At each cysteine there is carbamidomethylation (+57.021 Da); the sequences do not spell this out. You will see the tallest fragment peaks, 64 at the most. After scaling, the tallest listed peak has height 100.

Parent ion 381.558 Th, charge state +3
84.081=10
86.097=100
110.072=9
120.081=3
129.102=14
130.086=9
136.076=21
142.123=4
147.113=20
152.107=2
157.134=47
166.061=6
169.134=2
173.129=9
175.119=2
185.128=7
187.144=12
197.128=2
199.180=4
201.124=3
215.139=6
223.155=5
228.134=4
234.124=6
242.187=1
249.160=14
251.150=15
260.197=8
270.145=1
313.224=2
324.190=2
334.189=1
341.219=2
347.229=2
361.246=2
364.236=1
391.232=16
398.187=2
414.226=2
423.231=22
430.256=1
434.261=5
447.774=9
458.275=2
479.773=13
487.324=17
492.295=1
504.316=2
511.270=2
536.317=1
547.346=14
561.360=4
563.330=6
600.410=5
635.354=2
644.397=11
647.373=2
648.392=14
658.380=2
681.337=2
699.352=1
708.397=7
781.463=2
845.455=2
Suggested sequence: AILHM(+15.99)LSTLK
ID confidence: 0.99
Modified residues: oxidation on M5 | Molecular formula: C51H91N13O14S | Intensity explained: 71% | Bonds covered: 8 of 9 | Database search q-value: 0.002 | Precursor neutral mass: 1141.652 Da | Stretches of unproven order: L6-S7
Labelled peaks:
- imm K-NH3, 84.08
- imm L/I, 86.10
- imm H, 110.07
- y(1)-H2O+, 129.10
- y(1)-NH3+, 130.09
- y(1)+, 147.11
- a(2)+, 157.13
- internal LS-CO, 173.13
- b(2)+, 185.13
- internal TL-CO, 187.14
- internal TL-H2O, 197.13
- internal LS, 201.12
- internal TL, 215.14
- internal LH-CO, 223.16
- y(2)-H2O+, 242.19
- internal LH, 251.15
- y(2)+, 260.20
- y(3)+, 361.25
- internal ILH, 364.24
- y(7)-CH4SO++, 391.23
- internal LHM(+15.99), 398.19
- y(7)-H2O++, 414.23
- y(7)++, 423.23
- y(8)-CH4SO++, 447.77
- y(8)++, 479.77
- y(9)-CH4SO++, 504.32
- internal ILHM(+15.99), 511.27
- y(9)++, 536.32
- y(5)+, 561.36
- y(6)-CH4SO+, 644.40
- y(6)+, 708.40
- y(7)+, 845.46

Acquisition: Organism(s): Methylocystis hydrogenophila. Conditions of this sample: strain: SC2; material: cells. The protein sample was treated with trypsin for digestion. Spectrometer: Q Exactive.